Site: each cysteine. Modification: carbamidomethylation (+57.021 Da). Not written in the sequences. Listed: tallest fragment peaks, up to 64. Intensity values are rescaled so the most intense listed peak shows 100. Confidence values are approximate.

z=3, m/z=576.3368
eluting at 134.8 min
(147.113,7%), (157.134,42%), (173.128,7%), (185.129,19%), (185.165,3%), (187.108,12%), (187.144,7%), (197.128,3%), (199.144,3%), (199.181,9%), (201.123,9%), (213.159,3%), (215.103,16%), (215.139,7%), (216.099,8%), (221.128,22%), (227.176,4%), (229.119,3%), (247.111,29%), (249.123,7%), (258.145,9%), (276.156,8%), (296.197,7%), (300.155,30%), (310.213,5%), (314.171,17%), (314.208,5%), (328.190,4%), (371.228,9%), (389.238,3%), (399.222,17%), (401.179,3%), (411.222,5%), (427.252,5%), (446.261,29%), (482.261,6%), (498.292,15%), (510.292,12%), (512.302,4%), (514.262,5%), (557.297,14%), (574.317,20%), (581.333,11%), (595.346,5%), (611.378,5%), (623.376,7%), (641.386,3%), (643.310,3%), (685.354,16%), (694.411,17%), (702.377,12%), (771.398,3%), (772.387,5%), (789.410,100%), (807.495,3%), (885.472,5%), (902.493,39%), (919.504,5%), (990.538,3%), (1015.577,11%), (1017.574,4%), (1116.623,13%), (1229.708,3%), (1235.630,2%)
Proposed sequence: ALDVVLTLISQQGLEK
Probability: 99%
Could also be: none in contention
Elemental formula: C77H135N19O25; Calculated monoisotopic mass: 1725.9877 Da; Error: +0.5 ppm; Explained intensity: 80%; Backbone bonds with an ion: 14 of 15; From protein: Aspartate aminotransferase (B9G79_11495, A0A1Z3N9M2); Protein positions: 249-264; Protein's organism: Bdellovibrio bacteriovorus; Measured neutral mass: 1725.989 Da; Order not shown by the fragments: A1-L2
Assignments: y1 at 147.113 | a2 at 157.134 | internal IS-CO at 173.128 | b2 at 185.129 | internal VL-CO at 185.165 | internal DV-CO at 187.108 | internal LT-CO at 187.144 | internal LT-H2O at 197.128 | internal VV at 199.144 | internal LI-CO at 199.181 | internal IS at 201.123 | internal VL at 213.159 | internal DV at 215.103 | internal LT at 215.139 | internal SQ at 216.099 | internal LI at 227.176 | internal LD at 229.119 | y2-H2O at 258.145 | y2 at 276.156 | internal VLT-H2O at 296.197 | b3 at 300.155 | internal DVV at 314.171 | internal VLT at 314.208 | y3-H2O at 371.228 | y3 at 389.238 | b4 at 399.222 | internal SQQG at 401.179 | internal LDVV at 427.252 | y4 at 446.261 | b5 at 498.292 | y5-NH3 at 557.297 | y5 at 574.317 | b6 at 611.378 | y6-NH3 at 685.354 | b7-H2O at 694.411 | y6 at 702.377 | y7-H2O at 771.398 | y7-NH3 at 772.387 | y7 at 789.410 | b8-H2O at 807.495 | y8-NH3 at 885.472 | y8 at 902.493 | y9 at 1015.577 | y10 at 1116.623 | y11 at 1229.708

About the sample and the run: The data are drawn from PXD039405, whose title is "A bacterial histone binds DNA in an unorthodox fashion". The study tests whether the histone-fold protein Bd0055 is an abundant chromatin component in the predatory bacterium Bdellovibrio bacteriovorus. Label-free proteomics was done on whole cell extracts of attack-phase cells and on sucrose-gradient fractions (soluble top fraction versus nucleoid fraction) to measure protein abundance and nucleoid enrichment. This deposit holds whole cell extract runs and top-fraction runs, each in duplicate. Conditions of this sample: organism: Bdellovibrio bacteriovorus; material: cells; extract: whole cell extract; method: Q Exactive, HCD, 120 min gradient. The proteins underwent trypsin digestion. The fragmentation method was HCD.